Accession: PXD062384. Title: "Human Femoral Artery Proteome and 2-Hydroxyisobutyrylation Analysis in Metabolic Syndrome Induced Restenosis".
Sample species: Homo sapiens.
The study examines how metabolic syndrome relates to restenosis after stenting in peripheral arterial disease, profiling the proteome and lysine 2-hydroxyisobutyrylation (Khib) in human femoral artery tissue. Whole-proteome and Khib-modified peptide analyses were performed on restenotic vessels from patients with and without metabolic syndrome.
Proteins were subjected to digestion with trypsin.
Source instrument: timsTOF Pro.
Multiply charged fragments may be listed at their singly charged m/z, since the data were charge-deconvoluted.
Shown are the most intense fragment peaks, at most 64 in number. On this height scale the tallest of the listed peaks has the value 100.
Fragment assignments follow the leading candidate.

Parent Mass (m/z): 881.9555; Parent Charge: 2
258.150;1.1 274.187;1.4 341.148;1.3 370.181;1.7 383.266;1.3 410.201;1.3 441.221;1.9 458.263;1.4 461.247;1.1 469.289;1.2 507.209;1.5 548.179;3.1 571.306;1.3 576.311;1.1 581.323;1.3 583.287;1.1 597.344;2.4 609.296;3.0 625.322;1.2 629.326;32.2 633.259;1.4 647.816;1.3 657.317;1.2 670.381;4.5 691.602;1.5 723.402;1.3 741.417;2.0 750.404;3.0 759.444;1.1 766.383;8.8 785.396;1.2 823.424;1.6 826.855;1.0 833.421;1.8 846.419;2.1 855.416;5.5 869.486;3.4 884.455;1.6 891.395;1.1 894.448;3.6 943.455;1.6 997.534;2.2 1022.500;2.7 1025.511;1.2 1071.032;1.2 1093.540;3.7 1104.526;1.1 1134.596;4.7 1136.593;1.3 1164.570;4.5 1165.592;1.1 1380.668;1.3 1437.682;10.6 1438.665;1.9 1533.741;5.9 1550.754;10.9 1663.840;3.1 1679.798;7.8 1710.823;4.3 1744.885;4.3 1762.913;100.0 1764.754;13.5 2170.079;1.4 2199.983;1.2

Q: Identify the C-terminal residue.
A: Arginine, i.e. R.

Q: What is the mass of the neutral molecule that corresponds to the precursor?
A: 1761.896 Da; that is (m/z − 1.00728) times 2.

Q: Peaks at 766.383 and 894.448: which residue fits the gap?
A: The match is glutamine (Q): gap 128.065, residue mass 128.059.

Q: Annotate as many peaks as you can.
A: 274.187 (y2+); 383.266 (b4+); 581.323 (b6-H2O+); 629.326 (y5+); 670.381 (b7+); 723.402 (b8-H2O+); 741.417 (b8+); 766.383 (y6+); 823.424 (y15-H2O++); 869.486 (b9+); 894.448 (y7+); 997.534 (b10+); 1022.500 (y8+); 1093.540 (y9+); 1134.596 (b11+); 1164.570 (y10+); 1380.668 (y12+); 1437.682 (y13+); 1533.741 (y14-NH3+); 1550.754 (y14+); 1663.840 (y15+); 1762.913 (precursor+)

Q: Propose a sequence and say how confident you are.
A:
* VILGSEAAQQHPEEVR, secure